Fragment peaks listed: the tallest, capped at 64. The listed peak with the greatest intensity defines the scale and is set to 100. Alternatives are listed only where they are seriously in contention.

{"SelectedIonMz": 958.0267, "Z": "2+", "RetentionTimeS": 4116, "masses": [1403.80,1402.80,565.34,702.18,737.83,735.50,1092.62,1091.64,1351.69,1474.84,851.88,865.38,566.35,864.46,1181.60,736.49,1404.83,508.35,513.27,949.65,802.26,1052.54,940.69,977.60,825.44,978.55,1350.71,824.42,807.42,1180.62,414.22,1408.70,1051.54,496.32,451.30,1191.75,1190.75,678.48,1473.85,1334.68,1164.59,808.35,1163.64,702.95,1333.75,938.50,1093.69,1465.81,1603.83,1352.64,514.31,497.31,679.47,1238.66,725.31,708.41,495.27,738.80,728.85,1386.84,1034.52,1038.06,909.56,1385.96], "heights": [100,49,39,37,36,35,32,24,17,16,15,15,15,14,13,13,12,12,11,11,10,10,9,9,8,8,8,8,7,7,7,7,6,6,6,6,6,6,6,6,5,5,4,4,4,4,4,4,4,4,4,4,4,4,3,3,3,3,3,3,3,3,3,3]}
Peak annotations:
| m/z | ion |
|---|---|
| 414.22 | a(4) |
| 451.30 | y(1) |
| 495.27 | b(5)-H2O |
| 496.32 | b(5)-NH3 |
| 508.35 | y(2) |
| 513.27 | b(5) |
| 514.31 | b(5) isotope |
| 565.34 | y(3) |
| 566.35 | y(3) isotope |
| 678.48 | y(4) |
| 702.18 | y(11)^2 |
| 708.41 | b(7)-NH3 |
| 725.31 | b(7) |
| 735.50 | y(5) |
| 736.49 | y(5) isotope |
| 737.83 | y(12)^2 |
| 802.26 | y(13)^2 |
| 807.42 | b(8)-NH3 |
| 824.42 | b(8) |
| 851.88 | y(14)^2 |
| 864.46 | y(6) |
| 938.50 | b(9) |
| 977.60 | y(7) |
| 1034.52 | b(10)-NH3 |
| 1051.54 | b(10) |
| 1091.64 | y(8) |
| 1163.64 | b(11)-NH3 |
| 1180.62 | b(11) |
| 1190.75 | y(9) |
| 1333.75 | b(13)-NH3 |
| 1350.71 | b(13) |
| 1402.80 | y(11) |
| 1473.85 | y(12) |
Candidate: VNVEAPDVNLEGLGGK[+304.2071] (0.99)
Elemental formula: C77[13C]7H140N20[15N]2O28 | Bond coverage: 13 of 15 | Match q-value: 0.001 | Protein: Neuroblast differentiation-associated protein AHNAK (AHNAK, Q09666) | Order not fixed by the main ion series: V1-N2, P6-D7

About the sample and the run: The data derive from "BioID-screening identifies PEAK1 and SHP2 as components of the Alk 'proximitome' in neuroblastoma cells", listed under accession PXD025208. Organism of origin: Homo sapiens. The sample: strain: neuroblastoma cell line expressing inducible ALK-BirA*; material: cells; extract: streptavidin pull-down of biotinylated proteins. Enzymatic digestion was performed using trypsin. Precursors were fragmented using CID; instrument: Orbitrap Fusion Lumos. Fragment tolerance: 0.5 m/z.